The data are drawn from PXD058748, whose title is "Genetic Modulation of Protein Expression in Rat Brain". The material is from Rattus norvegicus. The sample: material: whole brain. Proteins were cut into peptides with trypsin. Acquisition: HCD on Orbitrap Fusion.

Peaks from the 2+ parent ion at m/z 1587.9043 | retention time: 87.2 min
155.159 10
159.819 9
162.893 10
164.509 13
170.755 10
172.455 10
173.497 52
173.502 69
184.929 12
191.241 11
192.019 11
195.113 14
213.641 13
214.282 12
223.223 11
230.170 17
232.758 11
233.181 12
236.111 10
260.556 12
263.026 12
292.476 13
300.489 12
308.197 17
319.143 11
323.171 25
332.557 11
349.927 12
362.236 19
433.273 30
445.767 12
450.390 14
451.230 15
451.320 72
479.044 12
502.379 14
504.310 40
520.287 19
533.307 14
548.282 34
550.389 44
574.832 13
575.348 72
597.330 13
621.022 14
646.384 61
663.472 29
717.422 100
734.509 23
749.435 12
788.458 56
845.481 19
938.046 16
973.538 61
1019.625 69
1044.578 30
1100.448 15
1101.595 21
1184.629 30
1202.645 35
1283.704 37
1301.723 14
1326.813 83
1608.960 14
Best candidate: [TMTpro]-GAAAAAAGQAGTVPPGAPGAPPLPGMAIVK[TMTpro] (98%)
Modified residues: a TMTpro tag on the N-terminus and a TMTpro tag on K30
Elemental formula: C130[13C]14H238N34[15N]4O39S
Bonds covered: 19 of 29
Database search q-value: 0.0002
Observed mass: 3173.794 Da
Residues whose order the peaks leave open: P14-A20, P21-L23, P24-M26
Fragment ions:
451.32,y1
550.39,y2
663.47,y3
734.51,y4
1019.63,y7
1326.81,y10
362.24,b1
433.27,b2
504.31,b3
575.35,b4
646.38,b5
717.42,b6
788.46,b7
845.48,b8
973.54,b9
1044.58,b10
1101.60,b11
1202.65,b12
1301.72,b13
1184.63,b12-18
1283.70,b13-18
195.11,internal PP
308.20,internal PPL
323.17,internal PPGA
451.23,internal PGAPGA
533.31,internal PGAPPL